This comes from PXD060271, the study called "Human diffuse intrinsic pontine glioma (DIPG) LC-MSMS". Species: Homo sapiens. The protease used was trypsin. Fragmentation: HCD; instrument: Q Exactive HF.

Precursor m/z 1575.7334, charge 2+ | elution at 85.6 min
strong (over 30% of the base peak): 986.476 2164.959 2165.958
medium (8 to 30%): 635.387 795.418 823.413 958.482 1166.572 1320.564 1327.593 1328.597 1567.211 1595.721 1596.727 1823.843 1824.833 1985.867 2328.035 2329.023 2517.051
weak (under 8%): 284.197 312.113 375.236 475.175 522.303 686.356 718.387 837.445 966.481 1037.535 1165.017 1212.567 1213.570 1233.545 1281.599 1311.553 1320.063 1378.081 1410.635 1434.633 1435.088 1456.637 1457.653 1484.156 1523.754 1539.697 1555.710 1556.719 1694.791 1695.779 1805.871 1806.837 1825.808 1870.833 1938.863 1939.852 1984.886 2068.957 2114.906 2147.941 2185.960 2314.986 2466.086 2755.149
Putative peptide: ALVLDC[Propionamide]HYPEDEVGQEDEAESDIFSIR [probable]
Modifications: propionamide on C6 | Molecular formula: C135H204N34O51S | Error: +12.3 ppm | Protein match: Complement component 1 Q subcomponent-binding protein, mitochondrial (C1QBP, Q07021) | Protein positions: 181-207 | Species: Homo sapiens | Precursor neutral mass: 3149.452 Da | Residues whose order the peaks leave open: A1-V3, L4-D5, P9-E10, G14-Q15, S21-D22, S25-R27
Fragment assignments: 284.197 -> b3; 312.113 -> internal C[Propionamide]H; 375.236 -> y3; 475.175 -> internal C[Propionamide]HY; 522.303 -> y4; 635.387 -> y5; 686.356 -> b6; 795.418 -> a7; 823.413 -> b7; 837.445 -> y7; 958.482 -> a8; 966.481 -> y8; 986.476 -> b8; 1037.535 -> y9; 1166.572 -> y10; 1212.567 -> b10; 1213.570 -> b10+i; 1281.599 -> y11; 1311.553 -> y22-17^2; 1320.063 -> y22^2; 1327.593 -> b11; 1328.597 -> b11+i; 1410.635 -> y12; 1456.637 -> b12; 1457.653 -> b12+i; 1555.710 -> b13; 1556.719 -> b13+i; 1567.211 -> precursor-17^2; 1595.721 -> y14; 1596.727 -> y14+i; 1694.791 -> y15; 1823.843 -> y16; 1824.833 -> y16+i; 1938.863 -> y17; 1939.852 -> y17+i; 1984.886 -> b17; 2147.941 -> y19-17; 2164.959 -> y19; 2165.958 -> y19+i; 2328.035 -> y20